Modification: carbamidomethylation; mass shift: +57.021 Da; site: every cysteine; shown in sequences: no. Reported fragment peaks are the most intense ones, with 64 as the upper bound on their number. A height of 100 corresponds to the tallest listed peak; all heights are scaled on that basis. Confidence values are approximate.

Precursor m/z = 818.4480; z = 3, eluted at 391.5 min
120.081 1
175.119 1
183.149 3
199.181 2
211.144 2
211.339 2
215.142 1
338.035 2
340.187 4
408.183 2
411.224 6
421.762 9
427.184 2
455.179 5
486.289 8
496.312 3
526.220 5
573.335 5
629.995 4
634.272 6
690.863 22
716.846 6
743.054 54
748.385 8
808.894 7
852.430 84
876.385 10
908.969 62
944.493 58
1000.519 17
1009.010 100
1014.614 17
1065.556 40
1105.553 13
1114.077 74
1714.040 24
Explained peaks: y1 at 175.119, y5 at 573.335, y7^2+ at 421.762, y8^2+ at 486.289, y11^2+ at 690.863, y12^2+ at 748.385, y14^2+ at 852.430, y15^2+ at 908.969, y16^2+ at 944.493, y17^2+ at 1009.010, y18^2+ at 1065.556, y19^2+ at 1114.077, y19^3+ at 743.054, y19-NH3^2+ at 1105.553, a2 at 199.181, internal-LP-CO at 183.149, internal-LP at 211.144, internal-PLE at 340.187, internal-PLEA at 411.224, immonium F at 120.081
Proposed sequence: LLPLEALAHDFFDELRLPSTR
Estimated probability: 99%
Modifications: none; Molecular formula: C113H177N29O32; Theoretical neutral mass: 2452.3114 Da; Mass error: +4.4 ppm; Bonds covered: 12 of 20; Stretches of unproven order: A8-H9, F11-D13, L15-R16, L17-T20

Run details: The study covers Homo sapiens and Toxoplasma gondii RH. Experimental condition: strain: RH AP2XII-1 mAID / AP2XI-2 mAID; material: infected human foreskin fibroblast cells; genotype: AP2XII-1 and AP2XI-2 conditional double knockdown (auxin-inducible degron); treatment: indole-3-acetic acid (AP2 depletion); time: 48 h; medium: DMEM with 10% fetal bovine serum. The enzyme used for digestion was trypsin. The data come from Q Exactive HF.